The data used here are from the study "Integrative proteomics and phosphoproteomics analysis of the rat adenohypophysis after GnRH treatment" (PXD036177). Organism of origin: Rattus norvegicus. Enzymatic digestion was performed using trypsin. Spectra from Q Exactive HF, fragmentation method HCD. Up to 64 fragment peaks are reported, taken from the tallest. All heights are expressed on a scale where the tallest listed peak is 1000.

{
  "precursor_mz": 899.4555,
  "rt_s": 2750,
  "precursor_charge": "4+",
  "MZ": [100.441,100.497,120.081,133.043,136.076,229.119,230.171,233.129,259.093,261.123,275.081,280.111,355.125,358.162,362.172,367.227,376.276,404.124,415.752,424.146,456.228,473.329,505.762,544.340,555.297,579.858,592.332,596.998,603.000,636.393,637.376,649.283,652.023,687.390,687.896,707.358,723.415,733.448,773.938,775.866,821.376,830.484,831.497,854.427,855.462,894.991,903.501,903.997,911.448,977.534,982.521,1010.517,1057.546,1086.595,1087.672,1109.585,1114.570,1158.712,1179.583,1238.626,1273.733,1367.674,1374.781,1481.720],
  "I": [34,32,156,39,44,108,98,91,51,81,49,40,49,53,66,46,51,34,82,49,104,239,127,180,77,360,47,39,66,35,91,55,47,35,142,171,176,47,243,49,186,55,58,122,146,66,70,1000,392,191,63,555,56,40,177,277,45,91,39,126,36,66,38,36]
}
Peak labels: 376.276 = y1 | 473.329 = y2 | 1087.672 = y5 | 544.340 = y5 2+ | 1158.712 = y6 | 579.858 = y6 2+ | 1273.733 = y7 | 637.376 = y7 2+ | 1374.781 = y8 | 687.896 = y8 2+ | 723.415 = y9 2+ | 773.938 = y10 2+ | 855.462 = y11 2+ | 903.997 = y12 2+ | 603.000 = y12 3+ | 977.534 = y13 2+ | 652.023 = y13 3+ | 1057.546 = y14 2+ | 1114.570 = y15 2+ | 592.332 = b3 | 707.358 = b4 | 854.427 = b5 | 911.448 = b6 | 1010.517 = b7 | 1109.585 = b8 | 1238.626 = b9 | 1367.674 = b10 | 1481.720 = b11 | 894.991 = y12-H2O 2+ | 982.521 = a7 | 229.119 = int(VE) | 233.129 = int(PY-CO) | 259.093 = int(EE) | 261.123 = int(PY) | 275.081 = int(NC(cam)) | 358.162 = int(VEE) | 362.172 = int(PYT) | 404.124 = int(ENC(cam)) | 649.283 = int(PYTATD) | 120.081 = imm. F | 133.043 = imm. C(cam) | 136.076 = imm. Y | 230.171 = whole tag
Sequence: (tmt)-YAQDFGVVEENC(cam)FPYTATDAPC(cam)K(tmt)PK(tmt)
Est. probability: 0.99
Not ruled out: none
PTMs: a TMT 6/10/11-plex tag on the N-terminus, carbamidomethylation on C12, carbamidomethylation on C22, a TMT 6/10/11-plex tag on K23 and a TMT 6/10/11-plex tag on K25; Elemental formula: C153[13C]12H247N34[15N]3O48S2; Mass error: +4.2 ppm; Bond coverage: 20 of 24; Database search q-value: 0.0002; Protein: Dipeptidyl peptidase 1 (Ctsc, P80067); Order not fixed by the main ion series: Y1-Q3, P21-K23